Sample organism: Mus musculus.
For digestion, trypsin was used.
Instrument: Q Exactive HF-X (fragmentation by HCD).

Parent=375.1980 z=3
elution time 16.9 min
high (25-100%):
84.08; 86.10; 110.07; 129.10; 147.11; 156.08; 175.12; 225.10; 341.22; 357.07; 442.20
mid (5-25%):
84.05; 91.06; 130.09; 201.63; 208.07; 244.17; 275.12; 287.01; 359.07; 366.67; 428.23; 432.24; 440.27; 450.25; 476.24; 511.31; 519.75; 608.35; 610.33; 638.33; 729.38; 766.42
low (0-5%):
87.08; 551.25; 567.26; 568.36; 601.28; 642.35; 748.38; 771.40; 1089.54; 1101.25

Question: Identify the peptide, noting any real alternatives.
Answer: SHGLSMAHRK - 99%

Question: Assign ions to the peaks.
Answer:
  84.08 K-NH3 immonium
  86.10 L/I immonium
  110.07 H immonium
  129.10 y(1)-H2O+
  130.09 y(1)-NH3+
  147.11 y(1)+
  225.10 b(2)+
  440.27 y(3)+
  450.25 y(8)++
  511.31 y(4)+
  642.35 y(5)+
  729.38 y(6)+

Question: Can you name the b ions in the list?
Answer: b2.

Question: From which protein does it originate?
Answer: Integrator complex subunit 6 (Ints6, Q6PCM2), residues 490 to 499.